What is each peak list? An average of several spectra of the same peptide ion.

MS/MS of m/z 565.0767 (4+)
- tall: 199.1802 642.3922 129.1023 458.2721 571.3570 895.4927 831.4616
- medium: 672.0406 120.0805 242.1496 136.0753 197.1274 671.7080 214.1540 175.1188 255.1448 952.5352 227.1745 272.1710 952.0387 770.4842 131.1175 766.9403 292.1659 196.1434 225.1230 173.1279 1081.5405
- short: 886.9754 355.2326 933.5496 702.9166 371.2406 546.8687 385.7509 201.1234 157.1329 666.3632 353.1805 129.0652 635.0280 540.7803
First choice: LLQLQEQMRALYKAISVPR
ID confidence: secure
Mods: none | Calculated mass: 2256.2776 Da | Explained intensity: 75% | From protein: Desmoplakin (DSP, P15924)
Ion assignments: 175.1188 -> y1; 272.1710 -> y2; 371.2406 -> y3; 458.2721 -> y4; 571.3570 -> y5; 642.3922 -> y6; 770.4842 -> y7; 385.7509 -> y7++; 933.5496 -> y8; 702.9166 -> y12++; 766.9403 -> y13++; 831.4616 -> y14++; 895.4927 -> y15++; 952.0387 -> y16++; 635.0280 -> y16+++; 227.1745 -> b2; 355.2326 -> b3; 255.1448 -> y2-NH3; 886.9754 -> y15-NH3++; 199.1802 -> a2; 173.1279 -> internal IS-CO; 197.1274 -> internal VP; 201.1234 -> internal IS; 214.1540 -> internal LQ-CO; 242.1496 -> internal LQ; 292.1659 -> internal YK; 136.0753 -> Imm-Y; 952.5352 -> y16++ isotope

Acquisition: The sample under study is from Homo sapiens. Frag. method: HCD.